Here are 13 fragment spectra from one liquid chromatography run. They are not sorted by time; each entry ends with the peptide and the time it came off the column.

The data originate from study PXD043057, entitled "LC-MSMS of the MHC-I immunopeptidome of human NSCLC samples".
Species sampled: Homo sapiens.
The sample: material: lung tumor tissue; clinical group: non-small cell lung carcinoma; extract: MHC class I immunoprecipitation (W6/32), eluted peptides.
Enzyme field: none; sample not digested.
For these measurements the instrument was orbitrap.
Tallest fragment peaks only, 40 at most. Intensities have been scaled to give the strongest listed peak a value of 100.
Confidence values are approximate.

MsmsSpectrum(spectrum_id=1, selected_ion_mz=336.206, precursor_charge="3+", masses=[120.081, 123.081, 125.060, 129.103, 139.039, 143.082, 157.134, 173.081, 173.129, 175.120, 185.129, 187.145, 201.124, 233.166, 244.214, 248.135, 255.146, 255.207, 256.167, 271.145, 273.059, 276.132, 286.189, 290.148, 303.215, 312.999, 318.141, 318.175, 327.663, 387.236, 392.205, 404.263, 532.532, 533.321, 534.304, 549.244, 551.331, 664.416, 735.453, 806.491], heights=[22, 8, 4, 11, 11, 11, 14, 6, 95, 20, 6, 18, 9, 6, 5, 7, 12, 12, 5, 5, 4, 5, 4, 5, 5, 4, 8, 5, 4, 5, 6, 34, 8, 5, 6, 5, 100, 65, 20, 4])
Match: SIAALFTKR (99%)
Assignments: 120.081 = F immonium, 143.082 = internal AA, 157.134 = internal IA-CO, 173.129 = a2, 175.120 = y1, 185.129 = internal IA, 201.124 = b2, 256.167 = internal IAA, 286.189 = y2-NH3, 303.215 = y2, 387.236 = y3-NH3, 404.263 = y3, 533.321 = y4-H2O, 534.304 = y4-NH3, 551.331 = y4, 664.416 = y5, 735.453 = y6, 806.491 = y7
Elution time: 85.0 minutes

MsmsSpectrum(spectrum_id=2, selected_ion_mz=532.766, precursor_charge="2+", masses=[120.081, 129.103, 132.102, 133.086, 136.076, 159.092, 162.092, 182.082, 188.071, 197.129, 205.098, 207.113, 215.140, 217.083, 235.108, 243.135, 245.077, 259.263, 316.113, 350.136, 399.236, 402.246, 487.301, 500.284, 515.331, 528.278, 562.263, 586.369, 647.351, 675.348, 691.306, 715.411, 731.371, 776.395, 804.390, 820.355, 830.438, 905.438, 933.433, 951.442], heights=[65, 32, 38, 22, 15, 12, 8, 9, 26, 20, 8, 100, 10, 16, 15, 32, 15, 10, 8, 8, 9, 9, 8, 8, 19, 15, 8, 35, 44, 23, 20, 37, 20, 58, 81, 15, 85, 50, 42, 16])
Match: IEREFEEL (99%)
Assignments: 120.081 = F immonium, 132.102 = y1, 215.140 = a2, 243.135 = b2, 399.236 = b3, 500.284 = a4, 528.278 = b4, 562.263 = internal EREF, 647.351 = a5, 675.348 = b5, 776.395 = a6, 804.390 = b6, 905.438 = a7, 933.433 = b7, 951.442 = y7
Elution time: 76.8 minutes

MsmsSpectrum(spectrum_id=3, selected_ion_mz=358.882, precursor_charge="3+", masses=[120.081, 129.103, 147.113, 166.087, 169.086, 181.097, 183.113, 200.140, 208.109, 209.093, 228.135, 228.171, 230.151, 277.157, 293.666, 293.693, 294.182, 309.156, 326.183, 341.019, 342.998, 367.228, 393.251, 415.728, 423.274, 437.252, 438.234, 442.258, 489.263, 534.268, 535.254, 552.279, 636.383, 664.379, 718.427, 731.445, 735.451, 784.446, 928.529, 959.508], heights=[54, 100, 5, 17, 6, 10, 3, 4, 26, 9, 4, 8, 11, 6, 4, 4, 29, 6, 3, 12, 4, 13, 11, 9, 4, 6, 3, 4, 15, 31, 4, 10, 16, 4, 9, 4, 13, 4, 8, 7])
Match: QPTKNLVKF (99%)
Assignments: 120.081 = F immonium, 166.087 = y1, 208.109 = b2-H2O, 209.093 = b2-NH3, 228.135 = b4++, 277.157 = y2-NH3, 294.182 = y2, 309.156 = b3-H2O, 393.251 = y3, 437.252 = b4-H2O, 438.234 = b4-NH3, 552.279 = b5-NH3, 664.379 = b6-H2O, 731.445 = y6-NH3
Elution time: 61.8 minutes

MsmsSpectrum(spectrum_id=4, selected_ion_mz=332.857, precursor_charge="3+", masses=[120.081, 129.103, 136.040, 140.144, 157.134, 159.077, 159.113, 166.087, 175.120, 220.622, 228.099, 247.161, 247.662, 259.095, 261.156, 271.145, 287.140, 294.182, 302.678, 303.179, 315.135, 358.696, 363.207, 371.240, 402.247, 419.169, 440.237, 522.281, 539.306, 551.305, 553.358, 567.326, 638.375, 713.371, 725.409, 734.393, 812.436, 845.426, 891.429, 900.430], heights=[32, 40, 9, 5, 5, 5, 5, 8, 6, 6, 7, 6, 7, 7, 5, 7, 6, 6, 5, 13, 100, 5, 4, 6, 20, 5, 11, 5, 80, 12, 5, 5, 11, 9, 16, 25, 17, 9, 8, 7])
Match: IASSVHQRV (99%)
Assignments: 157.134 = a2, 363.207 = y6++, 402.247 = y3, 522.281 = y4-NH3, 539.306 = y4, 638.375 = y5, 725.409 = y6, 812.436 = y7
Elution time: 22.7 minutes

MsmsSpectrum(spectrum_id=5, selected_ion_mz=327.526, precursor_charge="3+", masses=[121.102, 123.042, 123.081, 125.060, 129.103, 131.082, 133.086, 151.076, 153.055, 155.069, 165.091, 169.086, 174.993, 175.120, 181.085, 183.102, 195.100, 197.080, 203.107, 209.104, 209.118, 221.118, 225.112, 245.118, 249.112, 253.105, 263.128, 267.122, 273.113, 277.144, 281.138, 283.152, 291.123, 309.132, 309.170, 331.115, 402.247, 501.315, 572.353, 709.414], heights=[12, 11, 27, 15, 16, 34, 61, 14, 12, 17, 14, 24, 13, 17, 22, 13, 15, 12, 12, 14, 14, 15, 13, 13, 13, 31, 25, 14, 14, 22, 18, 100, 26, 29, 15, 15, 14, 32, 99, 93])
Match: SAIHAVNLR (99%)
Assignments: 131.082 = a2, 175.120 = y1, 402.247 = y3, 501.315 = y4, 572.353 = y5, 709.414 = y6
Elution time: 46.5 minutes

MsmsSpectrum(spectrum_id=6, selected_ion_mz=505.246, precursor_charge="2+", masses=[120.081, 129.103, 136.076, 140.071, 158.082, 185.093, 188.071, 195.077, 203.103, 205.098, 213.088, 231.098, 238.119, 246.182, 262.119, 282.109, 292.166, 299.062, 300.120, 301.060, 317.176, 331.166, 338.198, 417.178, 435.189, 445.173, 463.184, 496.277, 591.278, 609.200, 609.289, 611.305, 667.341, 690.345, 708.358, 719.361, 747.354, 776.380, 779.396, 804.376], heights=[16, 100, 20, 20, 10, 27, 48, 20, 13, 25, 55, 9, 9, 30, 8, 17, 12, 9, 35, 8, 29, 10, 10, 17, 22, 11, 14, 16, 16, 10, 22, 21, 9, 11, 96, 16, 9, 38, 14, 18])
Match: ETAPDSYKV (99%)
Assignments: 136.076 = Y immonium, 203.103 = a2, 213.088 = b2-H2O, 231.098 = b2, 246.182 = y2, 282.109 = internal PDS-H2O, 300.120 = internal PDS, 463.184 = internal PDSY, 496.277 = y4, 591.278 = internal PDSYK, 611.305 = y5, 690.345 = y6-H2O, 708.358 = y6, 779.396 = y7
Elution time: 42.0 minutes

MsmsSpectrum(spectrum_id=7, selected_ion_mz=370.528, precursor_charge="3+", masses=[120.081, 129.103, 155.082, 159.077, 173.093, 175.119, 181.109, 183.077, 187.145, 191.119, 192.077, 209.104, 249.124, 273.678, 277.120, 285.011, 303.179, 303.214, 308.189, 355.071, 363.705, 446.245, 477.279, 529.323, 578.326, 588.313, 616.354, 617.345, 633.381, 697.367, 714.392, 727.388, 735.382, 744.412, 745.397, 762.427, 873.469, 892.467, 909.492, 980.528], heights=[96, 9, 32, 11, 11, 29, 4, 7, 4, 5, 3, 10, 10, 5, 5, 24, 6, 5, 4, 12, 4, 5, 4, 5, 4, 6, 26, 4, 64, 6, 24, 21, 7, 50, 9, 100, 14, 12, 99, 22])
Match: EAFESSRKR (99%)
Assignments: 120.081 = F immonium, 173.093 = a2, 175.119 = y1, 183.077 = b2-H2O, 249.124 = internal FE-CO, 273.678 = y4++, 277.120 = internal FE, 303.214 = y2, 308.189 = y5-H2O++, 446.245 = y7-H2O++, 529.323 = y4-NH3, 616.354 = y5-NH3, 633.381 = y5, 744.412 = y6-H2O, 745.397 = y6-NH3, 762.427 = y6, 892.467 = y7-NH3, 909.492 = y7, 980.528 = y8
Elution time: 15.1 minutes

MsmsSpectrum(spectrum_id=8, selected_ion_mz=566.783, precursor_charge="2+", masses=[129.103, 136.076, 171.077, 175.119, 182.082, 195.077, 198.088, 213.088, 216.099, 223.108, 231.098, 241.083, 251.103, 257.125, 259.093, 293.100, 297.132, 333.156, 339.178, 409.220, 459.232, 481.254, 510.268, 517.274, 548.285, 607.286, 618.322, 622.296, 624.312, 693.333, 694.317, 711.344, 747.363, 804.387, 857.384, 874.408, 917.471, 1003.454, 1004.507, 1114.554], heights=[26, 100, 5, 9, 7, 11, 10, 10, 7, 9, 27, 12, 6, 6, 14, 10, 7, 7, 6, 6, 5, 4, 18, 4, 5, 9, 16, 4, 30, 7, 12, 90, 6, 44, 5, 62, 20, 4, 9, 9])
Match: QSIGETNVER (99%)
Assignments: 175.119 = y1, 198.088 = b2-H2O, 216.099 = b2, 517.274 = y4, 618.322 = y5, 747.363 = y6, 804.387 = y7, 917.471 = y8, 1004.507 = y9
Probably co-isolated: EEYSNTRAY (2+, m/z 566.75): 182.082 = y1, 259.093 = b2, 409.220 = y3, 510.268 = y4, 624.312 = y5, 711.344 = y6, 874.408 = y7, 1003.454 = y8
Elution time: 30.0 minutes

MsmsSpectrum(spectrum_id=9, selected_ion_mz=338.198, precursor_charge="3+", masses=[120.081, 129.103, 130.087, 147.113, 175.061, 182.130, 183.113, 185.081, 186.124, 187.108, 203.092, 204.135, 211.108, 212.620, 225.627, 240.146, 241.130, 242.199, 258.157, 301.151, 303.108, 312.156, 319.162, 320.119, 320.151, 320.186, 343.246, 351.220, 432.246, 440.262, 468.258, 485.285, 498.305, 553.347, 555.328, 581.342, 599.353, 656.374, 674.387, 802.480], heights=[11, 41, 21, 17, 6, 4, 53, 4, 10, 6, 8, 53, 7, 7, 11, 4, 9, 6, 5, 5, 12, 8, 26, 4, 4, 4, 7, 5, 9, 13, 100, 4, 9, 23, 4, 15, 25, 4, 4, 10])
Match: VDPRLIDGK (99%)
Assignments: 129.103 = y1-H2O, 130.087 = y1-NH3, 147.113 = y1, 186.124 = y2-H2O, 187.108 = a2, 204.135 = y2, 225.627 = b4-H2O++, 301.151 = y3-H2O, 312.156 = b3, 319.162 = y3, 351.220 = y6++, 432.246 = y4, 440.262 = a4, 468.258 = b4, 498.305 = internal RLID, 553.347 = a5, 581.342 = b5
Elution time: 45.8 minutes

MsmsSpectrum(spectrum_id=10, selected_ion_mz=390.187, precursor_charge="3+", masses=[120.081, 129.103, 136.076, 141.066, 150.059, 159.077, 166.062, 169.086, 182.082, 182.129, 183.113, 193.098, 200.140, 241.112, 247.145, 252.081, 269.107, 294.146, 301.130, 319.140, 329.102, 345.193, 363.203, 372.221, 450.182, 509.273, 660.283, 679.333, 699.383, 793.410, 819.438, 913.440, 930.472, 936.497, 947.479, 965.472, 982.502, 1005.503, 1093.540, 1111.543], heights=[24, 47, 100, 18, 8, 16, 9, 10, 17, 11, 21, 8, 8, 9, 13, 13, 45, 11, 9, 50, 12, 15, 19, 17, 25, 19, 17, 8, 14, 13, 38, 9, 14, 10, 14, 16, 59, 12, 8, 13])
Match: KAYEQVMHY (99%)
Assignments: 136.076 = Y immonium, 182.082 = y1, 182.129 = b2-H2O, 183.113 = b2-NH3, 200.140 = b2, 301.130 = y2-H2O, 319.140 = y2, 345.193 = b3-H2O, 363.203 = b3, 450.182 = y3, 660.283 = y5-NH3
Probably co-isolated: GEFRFRHGY (3+, m/z 390.19): 679.333 = y5, 793.410 = b6, 930.472 = b7, 982.502 = y7, 1111.543 = y8
Elution time: 50.8 minutes

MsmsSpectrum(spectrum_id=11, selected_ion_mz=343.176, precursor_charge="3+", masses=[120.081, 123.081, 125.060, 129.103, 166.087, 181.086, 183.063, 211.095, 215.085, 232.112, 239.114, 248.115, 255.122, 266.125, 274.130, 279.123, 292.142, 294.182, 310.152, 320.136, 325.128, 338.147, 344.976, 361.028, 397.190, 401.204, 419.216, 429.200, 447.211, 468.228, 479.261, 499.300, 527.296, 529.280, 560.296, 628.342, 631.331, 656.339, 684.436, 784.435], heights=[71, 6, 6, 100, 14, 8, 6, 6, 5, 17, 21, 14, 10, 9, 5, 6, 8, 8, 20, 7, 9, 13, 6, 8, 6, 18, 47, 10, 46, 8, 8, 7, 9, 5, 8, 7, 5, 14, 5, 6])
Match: HTAHIACKF (99%)
Assignments: 120.081 = F immonium, 166.087 = y1, 239.114 = b2, 292.142 = b3-H2O, 294.182 = y2, 310.152 = b3, 397.190 = y3, 419.216 = a4, 429.200 = b4-H2O, 447.211 = b4, 468.228 = y4, 560.296 = b5, 631.331 = b6
Elution time: 48.9 minutes

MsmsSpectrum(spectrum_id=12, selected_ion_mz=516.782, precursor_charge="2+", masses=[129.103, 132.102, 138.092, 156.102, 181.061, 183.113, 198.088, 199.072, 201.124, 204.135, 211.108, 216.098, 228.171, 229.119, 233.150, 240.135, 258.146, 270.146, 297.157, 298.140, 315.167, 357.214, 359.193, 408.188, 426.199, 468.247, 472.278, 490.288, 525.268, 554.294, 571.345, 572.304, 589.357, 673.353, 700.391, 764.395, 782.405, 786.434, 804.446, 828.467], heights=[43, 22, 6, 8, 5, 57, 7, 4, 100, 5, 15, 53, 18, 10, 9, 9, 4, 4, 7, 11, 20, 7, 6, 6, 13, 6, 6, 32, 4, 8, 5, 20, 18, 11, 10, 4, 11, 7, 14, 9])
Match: EVSQVKETL (99%)
Assignments: 132.102 = y1, 198.088 = internal SQ-H2O, 201.124 = a2, 211.108 = b2-H2O, 216.098 = internal SQ, 228.171 = internal VK, 229.119 = b2, 233.150 = y2, 240.135 = internal KE-H2O, 258.146 = internal KE, 297.157 = internal VSQ-H2O, 298.140 = b3-H2O, 315.167 = internal VSQ, 357.214 = internal VKE, 359.193 = internal KET, 426.199 = b4-H2O, 472.278 = y4-H2O, 490.288 = y4, 525.268 = b5-H2O, 571.345 = y5-H2O, 589.357 = y5, 700.391 = y6-NH3, 782.405 = b7-H2O, 786.434 = y7-H2O, 804.446 = y7
Elution time: 46.1 minutes

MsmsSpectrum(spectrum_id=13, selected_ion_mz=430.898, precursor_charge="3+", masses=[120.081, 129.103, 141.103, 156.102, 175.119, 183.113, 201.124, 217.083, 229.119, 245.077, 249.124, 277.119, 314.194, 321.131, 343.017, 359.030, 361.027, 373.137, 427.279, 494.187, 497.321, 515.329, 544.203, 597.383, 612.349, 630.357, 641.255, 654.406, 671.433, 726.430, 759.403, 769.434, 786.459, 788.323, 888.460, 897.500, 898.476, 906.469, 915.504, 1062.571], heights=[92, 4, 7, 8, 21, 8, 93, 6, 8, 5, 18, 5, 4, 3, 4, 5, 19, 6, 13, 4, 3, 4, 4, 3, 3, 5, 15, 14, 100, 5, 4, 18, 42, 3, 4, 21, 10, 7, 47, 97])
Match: DLFEDGGIIRR (99%)
Assignments: 120.081 = F immonium, 175.119 = y1, 201.124 = a2, 217.083 = internal ED-CO, 229.119 = b2, 245.077 = internal ED, 249.124 = internal FE-CO, 277.119 = internal FE, 314.194 = y2-NH3, 427.279 = y3-NH3, 597.383 = y5-NH3, 654.406 = y6-NH3, 671.433 = y6, 769.434 = y7-NH3, 786.459 = y7, 897.500 = y8-H2O, 898.476 = y8-NH3, 915.504 = y8, 1062.571 = y9
Elution time: 84.1 minutes